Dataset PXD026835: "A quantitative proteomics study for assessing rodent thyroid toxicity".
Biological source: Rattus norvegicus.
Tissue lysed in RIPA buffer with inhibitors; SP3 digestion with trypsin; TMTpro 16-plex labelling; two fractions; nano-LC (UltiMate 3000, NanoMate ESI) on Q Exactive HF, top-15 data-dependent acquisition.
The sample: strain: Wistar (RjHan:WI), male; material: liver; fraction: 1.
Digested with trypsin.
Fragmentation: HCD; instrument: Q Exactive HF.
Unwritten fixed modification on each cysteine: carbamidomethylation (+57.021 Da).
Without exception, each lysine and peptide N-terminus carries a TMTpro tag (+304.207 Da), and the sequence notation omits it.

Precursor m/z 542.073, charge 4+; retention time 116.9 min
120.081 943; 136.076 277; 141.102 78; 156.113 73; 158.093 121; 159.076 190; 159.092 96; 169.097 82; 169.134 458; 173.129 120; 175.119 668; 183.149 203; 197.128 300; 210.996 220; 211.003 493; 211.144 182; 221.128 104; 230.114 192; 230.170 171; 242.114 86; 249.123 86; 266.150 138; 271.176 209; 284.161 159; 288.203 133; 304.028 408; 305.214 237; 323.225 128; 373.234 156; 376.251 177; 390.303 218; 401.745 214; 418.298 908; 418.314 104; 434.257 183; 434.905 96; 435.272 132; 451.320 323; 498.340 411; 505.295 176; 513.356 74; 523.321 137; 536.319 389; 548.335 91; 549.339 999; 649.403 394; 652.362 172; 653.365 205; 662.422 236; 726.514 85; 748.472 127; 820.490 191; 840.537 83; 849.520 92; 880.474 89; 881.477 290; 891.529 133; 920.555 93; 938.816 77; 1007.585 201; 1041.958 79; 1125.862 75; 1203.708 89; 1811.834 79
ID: LMITGAAPVSATVLTFLR
Estimated probability: 99%
Modifications: only the fixed ones
Theoretical neutral mass: 2164.2614 Da
Explained intensity: 59%
Bonds covered: 15 of 17
Peak assignments: {"y1": 175.119, "y2": 288.203, "y3": 435.272, "y4": 536.319, "y5": 649.403, "y6": 748.472, "y7": 849.520, "y8": 920.555, "y9": 1007.585, "y11": 1203.708, "b1": 418.298, "b2": 549.339, "b3": 662.422, "b5": 820.490, "b6": 891.529, "y1-NH3": 158.093, "y2-NH3": 271.176, "a1": 390.303, "int. AP-CO": 141.102, "int. TG": 159.076, "int. AP": 169.097, "int. PV-CO": 169.134, "int. PV": 197.128, "int. TF-CO": 221.128, "int. TGA": 230.114, "int. TF": 249.123, "int. PVS-H2O": 266.150, "int. PVS": 284.161, "immonium F": 120.081, "tag ion": 305.214}